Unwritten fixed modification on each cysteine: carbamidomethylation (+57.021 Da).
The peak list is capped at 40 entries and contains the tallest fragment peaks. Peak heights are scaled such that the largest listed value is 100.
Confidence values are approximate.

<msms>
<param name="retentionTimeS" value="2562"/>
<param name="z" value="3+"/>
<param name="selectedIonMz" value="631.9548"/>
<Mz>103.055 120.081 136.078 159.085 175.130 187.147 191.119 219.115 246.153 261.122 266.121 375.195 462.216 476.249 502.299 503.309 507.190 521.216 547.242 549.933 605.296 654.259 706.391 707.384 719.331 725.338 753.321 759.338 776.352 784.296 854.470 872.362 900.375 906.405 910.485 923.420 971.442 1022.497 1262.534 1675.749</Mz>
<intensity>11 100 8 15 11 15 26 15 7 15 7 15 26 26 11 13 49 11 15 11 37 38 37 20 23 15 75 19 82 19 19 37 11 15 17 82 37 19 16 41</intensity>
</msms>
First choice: AFPYMDFVFGNETEAR
Certainty: very high, 99%
Chemical formula: C87H120N20O26S
Explained intensity: 67%
Bonds covered: 9 of 15
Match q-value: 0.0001
Source protein: Adenosine kinase (CEY00_Acc27437, A0A2R6PKH5)
Taxon: Actinidia chinensis
Measured neutral mass: 1892.843 Da
Marked peaks: y2 at 246.153, y3 at 375.195, y4 at 476.249, y5 at 605.296, y6 at 719.331, y7 at 776.352, y8 at 923.420, y8++ at 462.216, y9 at 1022.497, y14 at 1675.749, b2 at 219.115, b7 at 872.362, b8 at 971.442, y7-NH3 at 759.338, y8-NH3 at 906.405, a2 at 191.119, internal PY at 261.122, internal PYMD at 507.190, internal PYMDF at 654.259, immonium F at 120.081, immonium Y at 136.078

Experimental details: The sample originates from Actinidia chinensis. Sample conditions: material: extracellular vesicles from pollen; treatment: germinated pollen; medium: germination medium (10% sucrose, boric acid, calcium nitrate). Peptides were generated by digestion with trypsin. The mass spectrometer used for acquisition was TripleTOF 6600.